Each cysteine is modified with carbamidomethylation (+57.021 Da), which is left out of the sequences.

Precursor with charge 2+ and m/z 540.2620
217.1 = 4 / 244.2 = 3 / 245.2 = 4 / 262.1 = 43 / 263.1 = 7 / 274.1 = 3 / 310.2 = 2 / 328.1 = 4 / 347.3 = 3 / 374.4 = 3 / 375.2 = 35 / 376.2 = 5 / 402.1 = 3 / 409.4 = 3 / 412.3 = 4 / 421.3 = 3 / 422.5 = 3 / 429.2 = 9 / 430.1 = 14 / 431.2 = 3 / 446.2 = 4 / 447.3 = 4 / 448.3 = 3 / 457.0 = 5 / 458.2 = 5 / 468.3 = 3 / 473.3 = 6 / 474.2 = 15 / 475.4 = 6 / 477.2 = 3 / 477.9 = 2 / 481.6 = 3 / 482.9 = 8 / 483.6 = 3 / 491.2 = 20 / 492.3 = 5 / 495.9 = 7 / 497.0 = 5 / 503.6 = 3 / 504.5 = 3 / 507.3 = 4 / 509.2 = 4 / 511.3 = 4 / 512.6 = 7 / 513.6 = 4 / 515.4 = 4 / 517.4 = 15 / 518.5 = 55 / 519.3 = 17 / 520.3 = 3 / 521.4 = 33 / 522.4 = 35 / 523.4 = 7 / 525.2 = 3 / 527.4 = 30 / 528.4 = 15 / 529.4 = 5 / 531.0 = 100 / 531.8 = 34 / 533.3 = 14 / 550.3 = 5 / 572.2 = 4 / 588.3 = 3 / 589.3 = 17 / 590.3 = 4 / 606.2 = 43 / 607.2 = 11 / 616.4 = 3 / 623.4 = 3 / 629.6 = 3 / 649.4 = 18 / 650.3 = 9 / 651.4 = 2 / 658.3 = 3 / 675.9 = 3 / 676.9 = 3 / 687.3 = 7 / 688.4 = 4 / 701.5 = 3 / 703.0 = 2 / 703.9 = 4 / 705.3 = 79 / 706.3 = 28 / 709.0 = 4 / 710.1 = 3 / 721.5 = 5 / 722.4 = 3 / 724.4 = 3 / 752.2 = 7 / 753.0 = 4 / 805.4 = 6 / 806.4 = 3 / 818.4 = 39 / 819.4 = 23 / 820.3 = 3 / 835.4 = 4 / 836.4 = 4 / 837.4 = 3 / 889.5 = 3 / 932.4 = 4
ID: FNIVDYHTA (0.99)
Mods: none
Monoisotopic mass: 1078.5084 Da
Precursor error: +1.0 ppm
Backbone bonds with an ion: 7 of 8
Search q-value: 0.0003
Source protein: Stress-response A/B barrel domain-containing protein (KP509_24G007900, A0A8T2RT43)
Position in protein: 273-281
Assignments:
- b2, 262.1
- y3, 328.1
- b3, 375.2
- b3 iso1, 376.2
- b4, 474.2
- b4 iso1, 475.4
- y4, 491.2
- y4 iso1, 492.3
- p-H2O^2, 531.0
- b5-NH3, 572.2
- b5, 589.3
- b5 iso1, 590.3
- y5, 606.2
- y5 iso1, 607.2
- y6-H2O, 687.3
- y6-H2O iso1, 688.4
- y6, 705.3
- y6 iso1, 706.3
- y7, 818.4
- y7 iso1, 819.4
- b7, 889.5
- y8, 932.4

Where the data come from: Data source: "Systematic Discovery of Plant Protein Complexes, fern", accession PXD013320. Origin (species): Ceratopteris richardii. Recorded for this sample: run type: fraction series; material: frond extract; extract: native extract, size exclusion chromatography. Protein digestion was performed with trypsin. Mass spectrometer: Orbitrap Fusion. Fragments were measured at unit resolution, so match them within 0.5 m/z.